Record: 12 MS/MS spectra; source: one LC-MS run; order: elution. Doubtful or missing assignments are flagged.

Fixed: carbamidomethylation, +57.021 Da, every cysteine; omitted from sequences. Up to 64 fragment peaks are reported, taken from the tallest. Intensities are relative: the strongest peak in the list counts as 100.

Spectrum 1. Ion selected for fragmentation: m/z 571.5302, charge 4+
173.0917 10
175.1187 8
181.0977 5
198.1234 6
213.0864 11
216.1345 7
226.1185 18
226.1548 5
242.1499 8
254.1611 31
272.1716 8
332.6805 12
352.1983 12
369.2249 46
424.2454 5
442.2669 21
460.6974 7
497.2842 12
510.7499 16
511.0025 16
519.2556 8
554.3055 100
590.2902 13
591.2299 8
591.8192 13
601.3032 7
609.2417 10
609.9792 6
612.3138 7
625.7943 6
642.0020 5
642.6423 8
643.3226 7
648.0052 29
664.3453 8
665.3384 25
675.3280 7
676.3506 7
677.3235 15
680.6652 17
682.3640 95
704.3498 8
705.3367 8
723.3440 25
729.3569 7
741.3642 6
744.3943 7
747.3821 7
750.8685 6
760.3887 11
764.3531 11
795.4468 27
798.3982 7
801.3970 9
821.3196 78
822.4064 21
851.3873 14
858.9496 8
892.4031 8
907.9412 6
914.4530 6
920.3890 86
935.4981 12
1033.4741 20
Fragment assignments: none made
First choice: no peptide assigned
Observed mass: 2282.092 Da

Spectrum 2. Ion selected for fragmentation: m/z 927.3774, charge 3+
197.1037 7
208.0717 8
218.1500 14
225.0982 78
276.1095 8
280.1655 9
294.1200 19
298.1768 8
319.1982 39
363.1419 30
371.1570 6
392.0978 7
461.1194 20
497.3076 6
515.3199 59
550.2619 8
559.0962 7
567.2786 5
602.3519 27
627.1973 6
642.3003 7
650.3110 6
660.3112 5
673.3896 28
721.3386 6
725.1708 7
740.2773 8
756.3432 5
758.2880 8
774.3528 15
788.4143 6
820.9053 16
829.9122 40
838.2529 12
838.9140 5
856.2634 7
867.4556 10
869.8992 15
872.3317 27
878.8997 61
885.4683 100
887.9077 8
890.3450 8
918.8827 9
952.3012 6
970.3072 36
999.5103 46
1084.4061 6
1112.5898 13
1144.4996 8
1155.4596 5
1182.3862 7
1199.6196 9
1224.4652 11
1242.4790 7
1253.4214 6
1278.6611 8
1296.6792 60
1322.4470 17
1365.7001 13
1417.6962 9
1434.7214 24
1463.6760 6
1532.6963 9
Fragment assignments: y10++ 567.2786; y13-NH3 1417.6962; y13 1434.7214
First choice: EESY(+79.97)ESSGEHESLTMESLKPDEGK as its M+2 isotope, probability 30%; or EES(+79.97)YESSGEHESLTMESLKPDEGK as its M+2 isotope, probability 5%
Observed mass: 2779.110 Da (M+2 peak)

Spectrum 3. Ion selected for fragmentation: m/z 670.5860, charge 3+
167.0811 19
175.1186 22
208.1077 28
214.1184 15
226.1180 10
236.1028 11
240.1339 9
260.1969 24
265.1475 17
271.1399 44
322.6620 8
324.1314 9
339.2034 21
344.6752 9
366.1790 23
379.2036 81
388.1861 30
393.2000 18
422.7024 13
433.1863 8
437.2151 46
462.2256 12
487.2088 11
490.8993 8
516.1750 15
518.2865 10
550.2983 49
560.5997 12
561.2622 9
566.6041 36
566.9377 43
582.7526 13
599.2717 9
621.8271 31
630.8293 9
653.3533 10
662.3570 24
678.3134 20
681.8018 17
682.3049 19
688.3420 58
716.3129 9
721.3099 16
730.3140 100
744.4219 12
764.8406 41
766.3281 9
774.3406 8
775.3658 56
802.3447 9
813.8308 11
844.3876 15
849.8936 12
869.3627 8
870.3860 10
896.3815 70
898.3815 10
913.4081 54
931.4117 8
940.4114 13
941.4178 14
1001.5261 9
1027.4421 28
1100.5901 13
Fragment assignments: y2 260.1969; internal DHA 324.1314; b3 366.1790; y6++ 388.1861; b4 437.2151; internal PCEE 516.1750; y4 518.2865; b5 550.2983; y5 678.3134; y6 775.3658; y7-H3PO4 844.3876; y8-H3PO4 931.4117
First choice: LDHALS(+79.97)S(+79.97)PSS(+79.97)PCEEIK, probability 80%; or LDHALSS(+79.97)PS(+79.97)S(+79.97)PCEEIK, probability 10%
Observed mass: 2008.736 Da

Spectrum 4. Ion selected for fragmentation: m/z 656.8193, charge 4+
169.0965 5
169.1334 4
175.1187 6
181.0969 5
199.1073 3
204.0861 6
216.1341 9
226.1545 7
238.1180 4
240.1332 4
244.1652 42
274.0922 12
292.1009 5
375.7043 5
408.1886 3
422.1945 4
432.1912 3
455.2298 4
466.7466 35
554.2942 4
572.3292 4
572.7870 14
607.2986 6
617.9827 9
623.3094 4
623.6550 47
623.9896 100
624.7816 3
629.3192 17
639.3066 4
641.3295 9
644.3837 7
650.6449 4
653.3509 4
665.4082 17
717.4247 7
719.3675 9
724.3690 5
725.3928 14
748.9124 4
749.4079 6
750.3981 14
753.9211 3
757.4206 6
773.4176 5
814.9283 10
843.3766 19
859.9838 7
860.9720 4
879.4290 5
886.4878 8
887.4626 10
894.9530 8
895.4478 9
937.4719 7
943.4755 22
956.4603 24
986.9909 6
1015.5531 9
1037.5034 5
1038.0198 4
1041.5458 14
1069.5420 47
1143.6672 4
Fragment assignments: none made
First choice: unassigned
Observed mass: 2623.248 Da

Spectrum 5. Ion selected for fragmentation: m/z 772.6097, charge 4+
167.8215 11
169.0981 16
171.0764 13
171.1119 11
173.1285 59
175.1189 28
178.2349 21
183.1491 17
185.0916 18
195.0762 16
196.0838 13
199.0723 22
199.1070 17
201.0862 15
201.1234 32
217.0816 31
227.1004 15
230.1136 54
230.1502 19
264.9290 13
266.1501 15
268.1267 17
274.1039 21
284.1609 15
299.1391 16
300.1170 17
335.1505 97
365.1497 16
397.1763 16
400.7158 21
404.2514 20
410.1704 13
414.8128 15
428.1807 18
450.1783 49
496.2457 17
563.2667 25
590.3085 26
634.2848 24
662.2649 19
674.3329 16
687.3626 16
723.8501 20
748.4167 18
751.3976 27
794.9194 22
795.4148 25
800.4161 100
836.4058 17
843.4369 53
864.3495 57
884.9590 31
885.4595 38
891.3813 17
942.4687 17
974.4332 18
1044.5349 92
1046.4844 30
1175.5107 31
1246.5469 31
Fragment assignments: b2 230.1136; internal SDA 274.1039; b3-H2O 299.1391; b3-NH3 300.1170; y8++ 400.7158; y4 404.2514; b4-H2O 428.1807; b6 662.2649; y14++ 751.3976; y15++ 794.9194; y15++ isotope 795.4148; y8 800.4161; y16++ 843.4369; y17-H3PO4++ 884.9590; y17-H3PO4++ isotope 885.4595; b8 891.3813; y10 1044.5349
First choice: TQSESETQESLT(+79.97)PSEVTKPFPPSDASVK as its M+1 isotope, probability 80%; or TQSESETQES(+79.97)LTPSEVTKPFPPSDASVK as its M+1 isotope, probability 5%
Observed mass: 3086.410 Da (M+1 peak)

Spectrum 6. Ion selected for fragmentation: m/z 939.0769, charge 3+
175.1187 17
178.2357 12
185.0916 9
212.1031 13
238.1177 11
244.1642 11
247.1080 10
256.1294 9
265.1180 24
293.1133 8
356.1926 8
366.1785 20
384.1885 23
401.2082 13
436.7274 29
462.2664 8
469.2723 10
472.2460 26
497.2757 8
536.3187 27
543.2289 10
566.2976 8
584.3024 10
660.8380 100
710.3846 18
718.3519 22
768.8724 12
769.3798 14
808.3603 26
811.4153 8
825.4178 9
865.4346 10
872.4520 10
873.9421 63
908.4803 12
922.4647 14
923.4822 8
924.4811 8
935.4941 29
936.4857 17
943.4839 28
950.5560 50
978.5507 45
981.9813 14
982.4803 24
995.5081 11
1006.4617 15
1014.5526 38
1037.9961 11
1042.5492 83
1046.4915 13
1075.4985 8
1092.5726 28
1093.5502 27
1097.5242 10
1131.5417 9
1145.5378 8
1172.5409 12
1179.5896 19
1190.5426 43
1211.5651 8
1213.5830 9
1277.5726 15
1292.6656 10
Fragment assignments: y1 175.1187; a2 265.1180; b2 293.1133; y4 536.3187; y12++ 660.8380; y13++ 718.3519; y7 825.4178; y8 922.4647; y21-H3PO4++ 1131.5417
First choice: EYYSTESEPLT(+79.97)N(+0.98)GGQRPSSDTFLR, probability 80%
Observed mass: 2814.209 Da

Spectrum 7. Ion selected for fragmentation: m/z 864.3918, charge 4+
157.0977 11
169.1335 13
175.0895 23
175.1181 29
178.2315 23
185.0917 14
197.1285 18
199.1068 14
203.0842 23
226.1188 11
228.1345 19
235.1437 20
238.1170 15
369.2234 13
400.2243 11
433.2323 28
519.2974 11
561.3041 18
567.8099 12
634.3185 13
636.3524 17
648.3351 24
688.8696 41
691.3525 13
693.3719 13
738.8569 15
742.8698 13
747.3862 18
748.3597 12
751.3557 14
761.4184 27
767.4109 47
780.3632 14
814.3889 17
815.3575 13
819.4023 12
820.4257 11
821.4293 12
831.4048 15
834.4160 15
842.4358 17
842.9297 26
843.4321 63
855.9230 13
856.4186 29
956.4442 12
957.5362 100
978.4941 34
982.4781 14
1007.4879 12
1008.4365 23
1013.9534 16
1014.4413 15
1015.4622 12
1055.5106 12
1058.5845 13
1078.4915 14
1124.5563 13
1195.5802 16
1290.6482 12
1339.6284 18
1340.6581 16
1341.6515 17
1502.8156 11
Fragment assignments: a2 175.0895; y1 175.1181; b2 203.0842; y3 400.2243; y5 634.3185; y6 691.3525; y14++ 738.8569; y7 819.4023; y8 982.4781; y10 1124.5563; y11 1195.5802; y13 1339.6284
First choice: AMVQVSDQTMHSIPTS(+79.97)PSHGSAAAYQGFSPQR as its M+1 isotope, probability 40%; or AMVQVS(+79.97)DQTMHSIPTSPSHGSAAAYQGFSPQR as its M+1 isotope, probability 15%; or AMVQVSDQTMHS(+79.97)IPTSPSHGSAAAYQGFSPQR as its M+1 isotope, probability 15%; or AMVQVSDQTMHSIPT(+79.97)SPSHGSAAAYQGFSPQR as its M+1 isotope, probability 10%
Observed mass: 3453.538 Da (M+1 peak)

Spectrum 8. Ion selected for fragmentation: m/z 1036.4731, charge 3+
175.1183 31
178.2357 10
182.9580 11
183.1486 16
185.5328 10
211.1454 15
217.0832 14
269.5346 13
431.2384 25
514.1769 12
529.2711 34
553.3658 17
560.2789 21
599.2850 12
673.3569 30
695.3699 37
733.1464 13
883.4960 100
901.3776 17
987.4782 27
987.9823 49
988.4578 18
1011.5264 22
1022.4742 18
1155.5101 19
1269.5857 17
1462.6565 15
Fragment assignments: y1 175.1183; a2 183.1486; b2 211.1454; internal TD 217.0832; y3 431.2384; y4 560.2789; y5 673.3569; b7 695.3699; y7 883.4960; b11-H2O 1155.5101
First choice: LPPSTQAPS(+79.97)VN(+0.98)GVCTDTDSSQPLLEQQR as its M+1 isotope, probability 65%; or LPPSTQAPSVNGVCTDTDS(+79.97)SQPLLEQQR as its M+2 isotope, probability 10%; or LPPSTQAPSVNGVCTDTDSS(+79.97)QPLLEQQR as its M+2 isotope, probability 5%
Observed mass: 3106.397 Da (M+1 peak)

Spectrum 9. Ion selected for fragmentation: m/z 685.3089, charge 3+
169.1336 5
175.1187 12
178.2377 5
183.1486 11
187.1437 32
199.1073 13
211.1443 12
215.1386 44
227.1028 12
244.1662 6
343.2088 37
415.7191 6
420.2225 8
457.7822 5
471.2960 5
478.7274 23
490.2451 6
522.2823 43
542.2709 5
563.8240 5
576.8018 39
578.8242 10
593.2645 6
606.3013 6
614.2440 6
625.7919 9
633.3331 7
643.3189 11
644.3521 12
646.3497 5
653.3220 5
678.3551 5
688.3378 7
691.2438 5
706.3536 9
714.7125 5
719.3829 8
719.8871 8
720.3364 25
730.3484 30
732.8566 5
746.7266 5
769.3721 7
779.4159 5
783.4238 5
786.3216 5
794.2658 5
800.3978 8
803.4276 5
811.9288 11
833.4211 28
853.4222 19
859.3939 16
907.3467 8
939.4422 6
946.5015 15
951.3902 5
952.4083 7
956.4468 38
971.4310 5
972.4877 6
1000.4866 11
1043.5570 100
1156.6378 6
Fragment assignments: y1 175.1187; y3 343.2088; y9++ 478.7274; b6-H3PO4 593.2645; internal PESGQD 614.2440; y11++ 625.7919; y6 643.3189; b6 691.2438; b7-H3PO4 706.3536; y7 730.3484; b7-H2O 786.3216; b8-H3PO4 853.4222; y8 859.3939; b8 951.3902; y9 956.4468; b9-H3PO4 1000.4866
First choice: ALS(+79.97)HDSIFFPESGQDPAR, probability 75%; or ALSHDS(+79.97)IFFPESGQDPAR, probability 25%
Observed mass: 2052.905 Da

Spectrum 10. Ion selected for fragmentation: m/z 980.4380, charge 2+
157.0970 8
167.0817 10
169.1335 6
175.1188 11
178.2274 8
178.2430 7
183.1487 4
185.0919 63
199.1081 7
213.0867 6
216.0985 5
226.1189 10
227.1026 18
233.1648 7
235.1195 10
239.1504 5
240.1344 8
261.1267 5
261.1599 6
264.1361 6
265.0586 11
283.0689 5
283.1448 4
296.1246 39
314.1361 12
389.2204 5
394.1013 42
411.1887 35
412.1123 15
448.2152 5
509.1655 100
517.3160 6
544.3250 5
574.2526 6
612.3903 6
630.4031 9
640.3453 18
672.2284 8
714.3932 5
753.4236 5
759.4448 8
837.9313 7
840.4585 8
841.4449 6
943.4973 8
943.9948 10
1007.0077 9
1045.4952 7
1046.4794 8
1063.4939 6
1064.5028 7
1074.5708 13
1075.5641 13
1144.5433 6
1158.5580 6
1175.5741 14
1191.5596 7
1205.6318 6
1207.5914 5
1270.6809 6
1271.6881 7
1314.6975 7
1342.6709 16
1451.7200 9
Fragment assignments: y2-H3PO4 185.0919; internal PE-CO 199.1081; internal PE 227.1026; a2 233.1648; internal YP 261.1267; b2 261.1599; y2-H2O 265.0586; y2 283.0689; y3-H3PO4 314.1361; b3 389.2204; y3-H2O 394.1013; y4-H3PO4 411.1887; y3 412.1123; y4 509.1655; b4 517.3160; y5-H3PO4 574.2526; b5-H2O 612.3903; b5 630.4031; y5 672.2284; b6 759.4448; b10-NH3 1158.5580; b10 1175.5741; b12 1451.7200
First choice: LFQKLEEN(+0.98)GDLYPES(+79.97)P, probability 90%
Chemical formula: C85H127N18O33P
Error: +3.3 ppm
Explained intensity: 54%
Observed mass: 1958.861 Da

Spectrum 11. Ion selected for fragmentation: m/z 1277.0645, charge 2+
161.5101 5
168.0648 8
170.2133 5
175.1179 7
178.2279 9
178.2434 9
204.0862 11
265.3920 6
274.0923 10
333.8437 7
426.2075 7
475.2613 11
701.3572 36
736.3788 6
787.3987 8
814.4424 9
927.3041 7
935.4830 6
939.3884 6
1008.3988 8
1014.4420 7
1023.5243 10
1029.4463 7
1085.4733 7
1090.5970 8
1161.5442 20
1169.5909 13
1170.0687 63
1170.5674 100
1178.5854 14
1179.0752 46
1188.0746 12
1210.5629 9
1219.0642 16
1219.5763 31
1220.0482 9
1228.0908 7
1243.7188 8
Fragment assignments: y1 175.1179; y4 475.2613; y6 701.3572; y7 814.4424; y9 1090.5970
First choice: QNS(+79.97)ATERADS(+79.97)IEIYIPEAQTR as its M+1 isotope, probability 35%; or QNSAT(+79.97)ERADS(+79.97)IEIYIPEAQTR as its M+1 isotope, probability 20%; or QNSATERADS(+79.97)IEIY(+79.97)IPEAQTR as its M+1 isotope, probability 10%; or QNS(+79.97)AT(+79.97)ERADSIEIYIPEAQTR as its M+1 isotope, probability 10%
Observed mass: 2552.114 Da (M+1 peak)

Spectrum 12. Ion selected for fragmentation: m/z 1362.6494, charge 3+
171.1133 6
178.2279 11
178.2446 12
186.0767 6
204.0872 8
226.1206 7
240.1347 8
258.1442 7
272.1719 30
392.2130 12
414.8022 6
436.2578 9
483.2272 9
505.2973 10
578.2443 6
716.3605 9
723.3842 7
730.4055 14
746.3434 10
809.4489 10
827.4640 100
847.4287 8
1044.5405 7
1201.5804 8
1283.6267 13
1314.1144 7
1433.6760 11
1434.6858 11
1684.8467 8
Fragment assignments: internal AV 171.1133; internal SAV-H2O 240.1347; internal SAV 258.1442; y4 392.2130; internal PPGAL 436.2578; y5 505.2973; y8 730.4055; y9-H2O 809.4489; y9 827.4640; y14 1433.6760; y14 isotope 1434.6858
First choice: GSSDSLDSLSPRTEAVS(+79.97)PTVSQLSAVFENSEPPGALTSGK as its M+1 isotope, probability 15%; or GSSDSLDSLS(+79.97)PRTEAVSPTVSQLSAVFENSEPPGALTSGK as its M+1 isotope, probability 15%
Observed mass: 4084.926 Da (M+1 peak)

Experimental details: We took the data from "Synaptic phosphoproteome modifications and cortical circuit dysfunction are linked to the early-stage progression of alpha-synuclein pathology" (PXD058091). The sample is from Mus musculus. Experimental condition: strain: C57; material: sensorimotor cortex homogenate; treatment: alpha-synuclein preformed fibrils; time: 3 months post-injection; extract: phosphopeptide enrichment (PolyMAC). Peptides were generated by digestion with trypsin. Tandem mass spectra were obtained on Orbitrap Fusion Lumos by means of HCD fragmentation.